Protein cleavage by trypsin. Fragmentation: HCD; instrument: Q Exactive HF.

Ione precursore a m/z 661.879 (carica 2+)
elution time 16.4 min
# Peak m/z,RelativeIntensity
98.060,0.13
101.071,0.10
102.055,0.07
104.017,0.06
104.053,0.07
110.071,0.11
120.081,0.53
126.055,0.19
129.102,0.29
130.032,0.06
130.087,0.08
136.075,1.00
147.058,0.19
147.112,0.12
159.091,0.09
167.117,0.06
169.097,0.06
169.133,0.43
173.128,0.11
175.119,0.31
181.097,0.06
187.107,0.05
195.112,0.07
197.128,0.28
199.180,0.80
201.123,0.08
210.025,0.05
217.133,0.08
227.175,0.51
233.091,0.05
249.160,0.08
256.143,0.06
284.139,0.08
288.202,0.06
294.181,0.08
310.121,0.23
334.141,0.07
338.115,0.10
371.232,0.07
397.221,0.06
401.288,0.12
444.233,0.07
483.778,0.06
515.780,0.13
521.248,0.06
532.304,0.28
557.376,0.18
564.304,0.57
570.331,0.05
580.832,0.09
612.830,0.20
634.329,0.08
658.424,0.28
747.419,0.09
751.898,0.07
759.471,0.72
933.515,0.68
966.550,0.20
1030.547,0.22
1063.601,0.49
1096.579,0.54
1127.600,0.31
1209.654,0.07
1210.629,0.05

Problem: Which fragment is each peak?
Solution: 136.075: Imm-Y | 175.119: y1+ | 199.180: a2+ | 227.175: b2+ | 288.202: y2+ | 310.121: int(YC[+71.0371]-CO) | 338.115: int(YC[+71.0371]) | 371.232: y7-H2O++ | 401.288: y3+ | 557.376: y5+ | 658.424: y6+ | 759.471: y7+ | 933.515: y8+ | 1096.579: y9+ | 1209.654: y10+

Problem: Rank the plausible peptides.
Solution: LLYC[+71.0371]TTGVLLR
Est. probability: 0.90

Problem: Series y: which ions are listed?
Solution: y1, y2, y3, y5, y6, y7, y8, y9 and y10.

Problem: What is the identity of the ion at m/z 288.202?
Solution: What appears at m/z 288.202 is y2+, namely the last 2 residues (LR), charge 1+.

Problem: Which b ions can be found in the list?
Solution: b2.

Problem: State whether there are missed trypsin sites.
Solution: No.